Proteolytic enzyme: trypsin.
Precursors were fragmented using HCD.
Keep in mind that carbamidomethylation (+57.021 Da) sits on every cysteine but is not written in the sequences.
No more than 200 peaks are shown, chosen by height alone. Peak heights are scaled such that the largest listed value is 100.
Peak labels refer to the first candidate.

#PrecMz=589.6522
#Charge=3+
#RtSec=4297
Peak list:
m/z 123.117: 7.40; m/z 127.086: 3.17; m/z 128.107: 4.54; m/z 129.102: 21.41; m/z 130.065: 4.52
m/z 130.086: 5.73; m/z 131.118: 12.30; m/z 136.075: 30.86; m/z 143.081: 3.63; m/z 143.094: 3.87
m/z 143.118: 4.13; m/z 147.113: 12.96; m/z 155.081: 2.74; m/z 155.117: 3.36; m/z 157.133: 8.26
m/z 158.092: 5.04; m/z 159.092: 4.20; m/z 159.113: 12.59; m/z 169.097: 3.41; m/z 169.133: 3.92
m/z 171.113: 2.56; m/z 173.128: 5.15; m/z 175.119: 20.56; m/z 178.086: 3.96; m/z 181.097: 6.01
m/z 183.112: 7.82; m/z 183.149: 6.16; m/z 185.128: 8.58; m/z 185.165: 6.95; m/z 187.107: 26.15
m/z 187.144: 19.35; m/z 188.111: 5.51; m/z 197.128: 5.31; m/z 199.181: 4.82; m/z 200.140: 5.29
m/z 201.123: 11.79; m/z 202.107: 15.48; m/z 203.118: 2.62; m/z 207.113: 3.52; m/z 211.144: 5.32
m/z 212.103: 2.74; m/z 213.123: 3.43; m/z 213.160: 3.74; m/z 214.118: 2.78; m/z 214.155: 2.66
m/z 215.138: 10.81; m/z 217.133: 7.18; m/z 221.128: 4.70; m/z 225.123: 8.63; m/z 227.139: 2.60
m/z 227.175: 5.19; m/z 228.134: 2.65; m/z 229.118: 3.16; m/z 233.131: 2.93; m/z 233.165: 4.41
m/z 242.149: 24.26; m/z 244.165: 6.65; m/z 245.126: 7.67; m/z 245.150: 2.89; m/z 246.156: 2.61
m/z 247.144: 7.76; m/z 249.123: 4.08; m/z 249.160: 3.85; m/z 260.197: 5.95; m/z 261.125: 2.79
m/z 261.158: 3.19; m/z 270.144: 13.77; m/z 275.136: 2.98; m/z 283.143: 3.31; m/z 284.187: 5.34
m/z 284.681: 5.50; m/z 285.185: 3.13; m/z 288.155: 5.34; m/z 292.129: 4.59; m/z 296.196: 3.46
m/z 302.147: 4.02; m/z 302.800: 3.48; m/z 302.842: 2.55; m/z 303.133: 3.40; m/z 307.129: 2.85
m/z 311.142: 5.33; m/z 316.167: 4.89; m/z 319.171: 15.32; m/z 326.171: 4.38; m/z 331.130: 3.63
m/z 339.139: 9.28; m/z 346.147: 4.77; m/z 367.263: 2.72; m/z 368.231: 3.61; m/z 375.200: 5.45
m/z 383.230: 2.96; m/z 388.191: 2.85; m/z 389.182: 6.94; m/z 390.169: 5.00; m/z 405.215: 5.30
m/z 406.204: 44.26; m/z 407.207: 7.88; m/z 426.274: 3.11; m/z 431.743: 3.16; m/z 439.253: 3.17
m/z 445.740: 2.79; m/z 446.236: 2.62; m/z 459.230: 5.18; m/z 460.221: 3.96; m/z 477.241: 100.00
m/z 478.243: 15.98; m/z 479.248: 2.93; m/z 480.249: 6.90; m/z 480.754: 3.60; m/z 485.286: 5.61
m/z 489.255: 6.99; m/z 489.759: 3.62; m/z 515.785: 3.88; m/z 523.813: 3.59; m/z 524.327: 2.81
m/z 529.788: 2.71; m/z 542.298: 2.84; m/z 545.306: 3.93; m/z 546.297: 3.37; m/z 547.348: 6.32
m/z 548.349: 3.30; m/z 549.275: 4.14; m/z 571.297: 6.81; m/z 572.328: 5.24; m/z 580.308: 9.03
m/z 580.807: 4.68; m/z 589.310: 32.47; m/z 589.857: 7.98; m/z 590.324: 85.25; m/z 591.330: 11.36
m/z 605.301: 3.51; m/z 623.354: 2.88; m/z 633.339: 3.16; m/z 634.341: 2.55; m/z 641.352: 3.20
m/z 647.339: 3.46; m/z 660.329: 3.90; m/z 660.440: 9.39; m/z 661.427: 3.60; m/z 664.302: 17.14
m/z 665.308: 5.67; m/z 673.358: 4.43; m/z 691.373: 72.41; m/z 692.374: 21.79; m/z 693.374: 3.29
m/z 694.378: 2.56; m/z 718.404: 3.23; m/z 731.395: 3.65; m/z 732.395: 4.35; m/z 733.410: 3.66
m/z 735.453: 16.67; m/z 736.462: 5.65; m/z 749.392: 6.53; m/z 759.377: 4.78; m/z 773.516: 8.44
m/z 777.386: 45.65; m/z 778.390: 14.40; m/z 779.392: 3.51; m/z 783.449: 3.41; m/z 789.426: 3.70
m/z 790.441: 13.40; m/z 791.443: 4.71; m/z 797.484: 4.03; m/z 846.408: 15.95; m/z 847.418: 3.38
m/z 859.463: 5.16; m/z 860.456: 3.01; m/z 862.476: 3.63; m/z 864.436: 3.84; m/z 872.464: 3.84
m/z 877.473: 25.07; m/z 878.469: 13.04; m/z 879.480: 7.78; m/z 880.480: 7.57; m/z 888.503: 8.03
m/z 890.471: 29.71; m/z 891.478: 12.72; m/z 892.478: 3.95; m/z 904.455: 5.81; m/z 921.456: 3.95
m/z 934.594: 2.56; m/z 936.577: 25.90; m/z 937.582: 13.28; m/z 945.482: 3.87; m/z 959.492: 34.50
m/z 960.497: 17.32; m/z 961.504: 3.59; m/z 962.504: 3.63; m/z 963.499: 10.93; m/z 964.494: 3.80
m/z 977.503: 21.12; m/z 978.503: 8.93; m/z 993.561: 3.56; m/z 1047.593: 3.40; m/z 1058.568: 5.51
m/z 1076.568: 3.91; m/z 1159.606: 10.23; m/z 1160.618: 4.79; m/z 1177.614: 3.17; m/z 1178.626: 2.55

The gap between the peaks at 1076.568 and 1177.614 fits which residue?
Between the peaks lies a gap of 101.046, matching threonine (T), for which the residue mass is 101.048.

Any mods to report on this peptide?
No reportable modification.

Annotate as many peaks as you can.
157.13 [int. LA-CO]; 158.09 [y(1)-NH3+]; 159.11 [int. SV-CO]; 169.10 [int. SV-H2O]; 173.13 [int. LS-CO]; 175.12 [y(1)+]; 183.11 [int. LS-H2O]; 183.15 [int. PL-CO]; 185.13 [int. LA]; 187.11 [int. SV]; 187.14 [int. TL-CO]; 188.11 [int. SV M+1]; 197.13 [int. TL-H2O]; 199.18 [int. LL-CO]; 201.12 [int. LS]; 211.14 [int. PL]; 215.14 [int. TL]; 227.18 [int. LL]; 229.12 [int. LD]; 245.13 [y(2)-NH3+]; 270.14 [int. SVT-H2O]; 288.16 [int. SVT]; 302.15 [y(3)-NH3+]; 319.17 [y(3)+]; 326.17 [int. PLD]; 339.14 [b(4)+]; 388.19 [y(4)-H2O+]; 406.20 [y(4)+]; 407.21 [y(4)+ M+1]; 439.25 [int. PLDL]; 445.74 [b(9)++]; 459.23 [y(5)-H2O+]; 477.24 [y(5)+]; 478.24 [y(5)+ M+1]; 479.25 [y(5)+ M+2]; 480.25 [b(10)-H2O++]; 480.75 [b(10)-H2O++ M+1]; 489.26 [b(10)++]; 489.76 [b(10)++ M+1]; 529.79 [b(11)-H2O++]; 549.28 [b(6)+]; 580.31 [b(12)-H2O++]; 580.81 [b(12)-H2O++ M+1]; 664.30 [b(7)+]; 665.31 [b(7)+ M+1]; 673.36 [y(7)-H2O+]; 691.37 [y(7)+]; 692.37 [y(7)+ M+1]; 693.37 [y(7)+ M+2]; 694.38 [y(7)+ M+3]; 749.39 [a(8)+]; 759.38 [b(8)-H2O+]; 777.39 [b(8)+]; 778.39 [b(8)+ M+1]; 779.39 [b(8)+ M+2]; 790.44 [y(8)+]; 791.44 [y(8)+ M+1]; 859.46 [y(9)-H2O+]; 862.48 [a(9)+]; 872.46 [b(9)-H2O+]; 877.47 [y(9)+]; 878.47 [y(9)+ M+1]; 879.48 [y(9)+ M+2]; 880.48 [y(9)+ M+3]; 890.47 [b(9)+]; 891.48 [b(9)+ M+1]; 892.48 [b(9)+ M+2]; 959.49 [b(10)-H2O+]; 960.50 [b(10)-H2O+ M+1]; 961.50 [b(10)-H2O+ M+2]; 962.50 [b(10)-H2O+ M+3]; 977.50 [b(10)+]; 978.50 [b(10)+ M+1]; 1058.57 [b(11)-H2O+]; 1076.57 [b(11)+]; 1159.61 [b(12)-H2O+]; 1160.62 [b(12)-H2O+ M+1]; 1177.61 [b(12)+]; 1178.63 [b(12)+ M+1]

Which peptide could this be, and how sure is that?
GGSHPLDLLSVTLASGSR (99%)
Looks chimeric with: LQYIITSVLK (2+, m/z 589.36): 147.11 [y(1)+]; 242.15 [b(2)+]; 260.20 [y(2)+]; 405.22 [b(3)+]; 547.35 [y(5)+]; 773.52 [y(7)+]; 936.58 [y(8)+]